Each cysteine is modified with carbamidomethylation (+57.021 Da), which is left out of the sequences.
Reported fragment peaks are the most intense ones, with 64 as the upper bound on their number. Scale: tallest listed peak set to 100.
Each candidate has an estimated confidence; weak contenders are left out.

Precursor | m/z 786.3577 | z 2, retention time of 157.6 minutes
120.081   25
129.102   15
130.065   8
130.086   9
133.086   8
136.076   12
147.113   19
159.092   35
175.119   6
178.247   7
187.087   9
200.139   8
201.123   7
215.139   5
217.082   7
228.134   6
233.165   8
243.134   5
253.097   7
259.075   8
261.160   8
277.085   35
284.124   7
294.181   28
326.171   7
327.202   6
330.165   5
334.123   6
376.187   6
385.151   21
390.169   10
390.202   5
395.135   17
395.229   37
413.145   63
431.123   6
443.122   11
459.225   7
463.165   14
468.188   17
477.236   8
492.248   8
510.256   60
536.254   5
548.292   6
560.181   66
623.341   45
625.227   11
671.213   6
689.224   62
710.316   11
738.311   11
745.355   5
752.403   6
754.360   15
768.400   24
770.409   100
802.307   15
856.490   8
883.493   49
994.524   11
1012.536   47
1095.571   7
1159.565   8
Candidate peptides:
1) (-17.03)-QDWM(+15.99)ELFIDTFK	very high
PTMs: cyclisation to pyroglutamate on the N-terminus and oxidation on M4; Error: -0.3 ppm; Share of listed intensity explained: 82%; Source protein: Isoform 2C2A of Collagen alpha-2(VI) chain (COL6A2, P12110-2); Protein's organism: Homo sapiens; Residues the ladder does not order: Q1-W3
Labelled peaks: F immonium (120.081); y1-H2O (129.102); y1-NH3 (130.086); y1 (147.113); W immonium (159.092); internal EL-CO (215.139); internal DT (217.082); internal LF-CO (233.165); internal EL (243.134); internal M(+15.99)E-H2O (259.075); internal LF (261.160); internal M(+15.99)E (277.085); y2 (294.181); internal IDT (330.165); internal WM(+15.99) (334.123); internal FID (376.187); a3 (385.151); internal M(+15.99)EL (390.169); internal ELF (390.202); b3-H2O (395.135); y3 (395.229); b3 (413.145); internal WM(+15.99)E (463.165); internal FIDT (477.236); y4-H2O (492.248); y4 (510.256); b4 (560.181); y5 (623.341); b5-CH4SO (625.227); b5-H2O (671.213); b5 (689.224); b6-CH4SO (738.311); y6-H2O (752.403); parent-CH4SO^2+ (754.360); y6 (770.409); b6 (802.307); y7 (883.493); y8-H2O (994.524); y8 (1012.536); y9-CH4SO (1095.571); y9 (1159.565)

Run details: The material is from Homo sapiens. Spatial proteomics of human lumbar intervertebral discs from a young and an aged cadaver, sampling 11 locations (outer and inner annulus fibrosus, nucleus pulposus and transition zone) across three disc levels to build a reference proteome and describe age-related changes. Cleavage enzyme: trypsin. Acquisition: HCD on Orbitrap Fusion Lumos.